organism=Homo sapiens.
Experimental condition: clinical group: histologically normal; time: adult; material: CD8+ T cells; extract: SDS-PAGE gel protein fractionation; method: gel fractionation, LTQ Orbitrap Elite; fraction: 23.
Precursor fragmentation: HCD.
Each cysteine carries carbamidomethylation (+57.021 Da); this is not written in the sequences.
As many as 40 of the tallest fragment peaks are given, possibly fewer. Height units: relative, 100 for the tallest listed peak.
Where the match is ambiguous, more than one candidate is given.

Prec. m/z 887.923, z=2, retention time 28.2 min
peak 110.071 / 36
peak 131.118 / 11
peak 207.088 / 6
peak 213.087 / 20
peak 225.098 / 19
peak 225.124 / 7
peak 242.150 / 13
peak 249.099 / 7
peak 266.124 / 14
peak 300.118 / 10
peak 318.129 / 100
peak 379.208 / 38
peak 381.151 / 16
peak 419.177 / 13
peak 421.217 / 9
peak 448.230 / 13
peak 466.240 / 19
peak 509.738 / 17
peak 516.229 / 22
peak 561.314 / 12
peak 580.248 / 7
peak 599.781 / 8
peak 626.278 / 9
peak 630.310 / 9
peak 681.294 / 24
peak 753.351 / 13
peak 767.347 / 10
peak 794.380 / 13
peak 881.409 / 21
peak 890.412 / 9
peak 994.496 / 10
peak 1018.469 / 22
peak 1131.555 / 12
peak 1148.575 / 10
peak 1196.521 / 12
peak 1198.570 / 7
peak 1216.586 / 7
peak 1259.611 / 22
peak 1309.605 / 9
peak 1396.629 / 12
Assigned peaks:
imm. H: 110.071
internal-HS-18: 207.088
internal-PD: 213.087
internal-HS: 225.098
b2-17: 225.124
b2: 242.150
internal-QH: 266.124
y3-18: 300.118
y3: 318.129
b3: 379.208
internal-QDH: 381.151
y4: 419.177
b4-18: 448.230
b4: 466.240
y5: 516.229
b5-18: 561.314
y6-18: 626.278
b11^2+: 630.310
y14^2+: 767.347
b9: 994.496
b10: 1131.555
y11: 1196.521
b11: 1259.611
y12: 1309.605
y13: 1396.629
Best hit: IQHSITAQDHQPTPDS
Reliability: 0.99
Calculated mass: 1773.8282 Da
Organism: Homo sapiens
Precursor neutral mass: 1773.831 Da
Stretches of unproven order: I1-Q2, T6-D9, P14-S16